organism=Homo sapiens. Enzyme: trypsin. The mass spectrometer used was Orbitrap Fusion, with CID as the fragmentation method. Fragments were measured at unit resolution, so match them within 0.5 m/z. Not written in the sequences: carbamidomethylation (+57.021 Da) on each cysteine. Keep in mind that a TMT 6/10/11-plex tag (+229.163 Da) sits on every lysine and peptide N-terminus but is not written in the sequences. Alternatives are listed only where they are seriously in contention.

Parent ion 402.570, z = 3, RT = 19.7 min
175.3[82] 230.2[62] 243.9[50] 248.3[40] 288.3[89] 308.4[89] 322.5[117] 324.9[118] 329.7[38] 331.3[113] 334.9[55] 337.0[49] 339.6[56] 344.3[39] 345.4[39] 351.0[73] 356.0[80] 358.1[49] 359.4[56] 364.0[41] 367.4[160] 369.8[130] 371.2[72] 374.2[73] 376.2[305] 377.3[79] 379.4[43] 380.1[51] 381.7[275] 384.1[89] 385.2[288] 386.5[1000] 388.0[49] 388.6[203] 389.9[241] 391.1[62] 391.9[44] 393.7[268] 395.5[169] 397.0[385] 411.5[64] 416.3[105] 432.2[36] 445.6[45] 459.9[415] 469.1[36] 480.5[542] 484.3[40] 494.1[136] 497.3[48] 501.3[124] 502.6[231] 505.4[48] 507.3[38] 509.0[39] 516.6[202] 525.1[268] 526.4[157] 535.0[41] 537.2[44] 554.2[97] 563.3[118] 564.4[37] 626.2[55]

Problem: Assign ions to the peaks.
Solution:
y1 175.3
y2 288.3
y3 416.3
y4 563.3
b3++ 322.5
b5++ 459.9
b6++ 516.6
p-H2O+++ 397.0
y4 M+1 564.4

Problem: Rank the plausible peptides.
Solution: RQEFQIR
Posterior probability: 90%

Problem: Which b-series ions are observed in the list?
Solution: b3, b5 and b6.

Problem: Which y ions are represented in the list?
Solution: y1, y2, y3 and y4.